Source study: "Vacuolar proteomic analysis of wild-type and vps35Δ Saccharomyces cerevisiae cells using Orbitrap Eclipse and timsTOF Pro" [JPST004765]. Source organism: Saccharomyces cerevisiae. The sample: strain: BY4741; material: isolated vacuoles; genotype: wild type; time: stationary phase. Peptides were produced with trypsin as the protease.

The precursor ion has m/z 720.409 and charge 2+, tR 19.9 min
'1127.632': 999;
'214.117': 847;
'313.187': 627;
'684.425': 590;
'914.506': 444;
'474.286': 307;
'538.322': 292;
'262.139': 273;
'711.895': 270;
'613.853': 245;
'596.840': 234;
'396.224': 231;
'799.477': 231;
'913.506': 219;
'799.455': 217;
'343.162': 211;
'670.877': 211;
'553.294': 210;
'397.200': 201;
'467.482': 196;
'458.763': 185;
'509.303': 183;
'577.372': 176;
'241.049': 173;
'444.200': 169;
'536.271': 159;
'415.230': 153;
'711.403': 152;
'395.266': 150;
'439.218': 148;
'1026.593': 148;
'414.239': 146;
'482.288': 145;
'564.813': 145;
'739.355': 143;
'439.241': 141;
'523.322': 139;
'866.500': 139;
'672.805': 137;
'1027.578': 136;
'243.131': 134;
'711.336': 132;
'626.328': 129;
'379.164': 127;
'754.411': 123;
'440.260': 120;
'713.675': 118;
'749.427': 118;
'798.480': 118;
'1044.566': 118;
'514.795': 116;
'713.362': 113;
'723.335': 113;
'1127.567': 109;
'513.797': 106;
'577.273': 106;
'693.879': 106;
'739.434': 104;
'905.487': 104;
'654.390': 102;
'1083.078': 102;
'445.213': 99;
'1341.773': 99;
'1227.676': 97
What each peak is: 262.139: y2; 474.286: y4; 684.425: y6; 798.480: y7; 913.506: y8; 1026.593: y9; 513.797: y9++; 1127.632: y10; 613.853: y11++; 670.877: y12++; 214.117: b2; 313.187: b3; 414.239: b4; 396.224: b4-H2O; 509.303: b5-H2O; 739.355: b7-NH3; 711.403: precursor-H2O++; 711.895: precursor-NH3++; 343.162: int. LDN; 538.322: int. PLLVD
Suggested sequence: VNVTLDNPLLVDK (prob. 0.99)
Chemical formula: C64H110N16O21
Theoretical neutral mass: 1438.8031 Da
Bonds covered: 9 of 12
Taxon: Saccharomyces cerevisiae
Precursor neutral mass: 1438.803 Da